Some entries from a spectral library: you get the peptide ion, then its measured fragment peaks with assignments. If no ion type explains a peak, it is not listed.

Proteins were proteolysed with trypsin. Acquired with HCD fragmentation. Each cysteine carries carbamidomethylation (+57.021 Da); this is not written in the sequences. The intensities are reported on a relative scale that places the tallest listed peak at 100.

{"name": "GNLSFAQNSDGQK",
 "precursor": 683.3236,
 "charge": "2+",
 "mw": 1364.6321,
 "mz": [144.0764,147.1121,155.0445,172.0714,173.1278,200.1014,201.1227,207.1121,217.0977,219.1117,235.1068,257.1615,268.1287,285.1555,332.1916,354.1773,355.1614,372.1892,447.2196,534.2505,590.2892,631.2670,648.2905,759.3292,776.3514,847.3882,977.4378,994.4564,1081.4866,1194.5597],
 "y": [3.2,6.6,15.3,100.0,13.8,2.5,15.8,12.9,2.6,2.7,4.5,6.3,5.2,25.6,36.4,14.4,16.7,10.8,17.6,27.1,3.9,13.8,33.9,34.0,24.6,99.2,3.6,65.8,79.4,4.7],
 "label": ["a2","y1","b2-NH3","b2","int. LS-CO","int. AQ","int. LS","int. SF-CO","int. SF-H2O","int. FA","int. SF","a3","b3-NH3","b3","y3","b4-H2O","b4-NH3","b4","y4","y5","b6","y6-NH3","y6","y7-NH3","y7","y8","y9-NH3","y9","y10","y11"]}
Estimated confidence: 99%

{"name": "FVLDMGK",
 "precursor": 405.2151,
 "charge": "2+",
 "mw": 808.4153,
 "mz": [147.1126,186.1235,204.1339,219.1488,335.1737,396.2081,450.2033,563.2837,662.3542],
 "y": [99.6,6.2,46.8,100.0,78.6,6.3,31.3,93.9,23.5],
 "label": ["y1","y2-H2O","y2","a2","y3","precursor-H2O 2+","y4","y5","y6"]}
Estimated confidence: 99%

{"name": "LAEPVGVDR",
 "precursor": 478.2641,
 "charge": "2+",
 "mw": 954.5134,
 "mz": [157.0966,157.1333,158.0918,169.1333,175.1187,185.1281,197.1280,201.0865,254.1509,273.1172,290.1446,314.1706,321.6811,389.2148,429.2058,446.2343,545.3043,624.3461,642.3552,753.3885,771.3994,842.4340],
 "y": [1.6,30.2,2.7,11.1,28.6,40.8,2.4,6.7,1.5,2.6,11.6,2.7,18.8,1.9,3.8,46.9,23.2,2.6,100.0,8.2,19.0,18.5],
 "label": ["int. VG","a2","y1-NH3","int. PV-CO","y1","b2","int. PV","int. AE","int. PVG","y2-NH3","y2","b3","y6 2+","y3","y4-NH3","y4","y5","y6-H2O","y6","y7-H2O","y7","y8"]}
Estimated confidence: 99%

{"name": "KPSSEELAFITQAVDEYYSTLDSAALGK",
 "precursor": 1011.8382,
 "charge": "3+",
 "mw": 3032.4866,
 "mz": [147.1127,171.1123,186.1241,197.1283,200.1025,204.1339,215.1396,217.0808,219.1133,230.1126,245.0757,299.1711,301.1513,317.2180,388.2556,408.1416,414.2374,417.1967,421.7119,459.2936,495.2516,529.2608,530.2106,546.3254,551.7925,593.3040,602.3182,661.3561,666.3447,701.8543,771.3861,774.4398,842.4232,875.4868,944.5024,962.5148,989.4927,1102.5787,1125.5757,1186.6118,1203.6276,1288.6417,1289.6454,1331.6827,1332.6947,1399.6770,1402.7097,1417.6978,1532.7156,1631.7664,1702.8049],
 "y": [9.8,4.2,6.9,6.7,8.4,45.5,6.7,4.8,4.7,44.6,18.1,5.4,27.6,43.1,31.8,6.6,5.3,4.6,5.0,9.2,11.6,6.5,7.5,43.9,5.2,7.1,11.9,53.3,9.6,15.6,28.8,32.0,70.6,42.0,6.5,100.0,98.5,70.7,81.7,9.8,27.5,40.3,42.2,10.9,10.9,7.8,9.4,7.6,52.6,21.2,8.2],
 "label": ["y1","int. AV","y2-H2O","int. IT-H2O","int. QA","y2","int. IT","int. SE","int. AF","int. TQ","int. DE","int. QAV","int. TQA","y3","y4","int. DEY","int. ITQA","int. STLD","b8 2+","y5","b9 2+","b5","int. PSSEE","y6","b10 2+","b11-H2O 2+","b11 2+","y7","b12 2+","b13 2+","b7","y8","b8","y9","y10-H2O","y10","b9","b10","y11","b11-NH3","b11","y12","y12 M+1","b12","b12 M+1","y13-H2O","b13","y13","y14","y15","y16"]}
Estimated confidence: 99%

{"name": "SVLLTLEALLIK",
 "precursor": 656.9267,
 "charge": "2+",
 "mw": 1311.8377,
 "mz": [147.1125,159.1129,187.1077,187.1439,199.1806,201.0863,213.1588,215.1391,227.1757,260.1967,282.1819,298.2112,300.1920,310.2120,314.1708,328.2222,373.2821,415.2188,427.2562,486.3696,496.3194,514.3212,554.8723,557.4044,686.4441,799.5306,900.5754,996.6463,1013.6685,1126.7500],
 "y": [15.7,91.7,100.0,6.0,25.5,3.8,2.4,6.0,16.1,14.1,3.1,11.0,53.7,5.8,6.1,4.0,17.0,6.2,13.6,6.4,3.0,3.1,6.2,19.8,31.6,26.4,70.1,3.7,36.1,18.3],
 "label": ["y1","a2","b2","int. LT-CO","int. LL-CO","int. EA","int. VL","int. LT","int. LL","y2","b3-H2O","int. ALL","b3","int. LLT-H2O","int. LEA","int. LLT","y3","int. TLEA","int. LEAL","y4","b5-H2O","b5","y10-H2O 2+","y5","y6","y7","y8","y9-NH3","y9","y10"]}
Estimated confidence: 99%